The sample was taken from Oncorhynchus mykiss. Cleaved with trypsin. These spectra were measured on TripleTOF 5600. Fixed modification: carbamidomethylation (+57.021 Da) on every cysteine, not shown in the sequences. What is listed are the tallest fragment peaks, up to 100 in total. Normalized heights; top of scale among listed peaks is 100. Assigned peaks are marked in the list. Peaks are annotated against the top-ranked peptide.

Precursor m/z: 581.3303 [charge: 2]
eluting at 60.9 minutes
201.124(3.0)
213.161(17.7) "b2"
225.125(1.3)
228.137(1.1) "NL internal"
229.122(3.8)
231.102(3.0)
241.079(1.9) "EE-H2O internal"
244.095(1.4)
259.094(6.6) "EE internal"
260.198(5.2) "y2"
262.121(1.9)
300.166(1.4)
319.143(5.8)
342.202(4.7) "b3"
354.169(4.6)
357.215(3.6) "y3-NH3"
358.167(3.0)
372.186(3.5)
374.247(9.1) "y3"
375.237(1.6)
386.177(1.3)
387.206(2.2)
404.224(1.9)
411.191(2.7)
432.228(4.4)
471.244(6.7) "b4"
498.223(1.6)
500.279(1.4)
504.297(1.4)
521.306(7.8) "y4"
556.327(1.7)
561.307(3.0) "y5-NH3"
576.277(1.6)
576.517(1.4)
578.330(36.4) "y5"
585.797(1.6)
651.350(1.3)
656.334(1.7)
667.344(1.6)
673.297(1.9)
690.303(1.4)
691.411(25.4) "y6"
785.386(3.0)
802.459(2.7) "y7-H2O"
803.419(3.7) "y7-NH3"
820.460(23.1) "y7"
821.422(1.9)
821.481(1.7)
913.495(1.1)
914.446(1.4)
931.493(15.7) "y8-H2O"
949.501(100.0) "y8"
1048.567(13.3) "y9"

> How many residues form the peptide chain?
It contains 10 residues.

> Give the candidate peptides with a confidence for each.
{"LVEELGFNLK": 0.99}

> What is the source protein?
Persulfide dioxygenase ETHE1, mitochondrial (A0A8C7SHX1), residues 101 to 110; it is shared, with other genes numbering 1.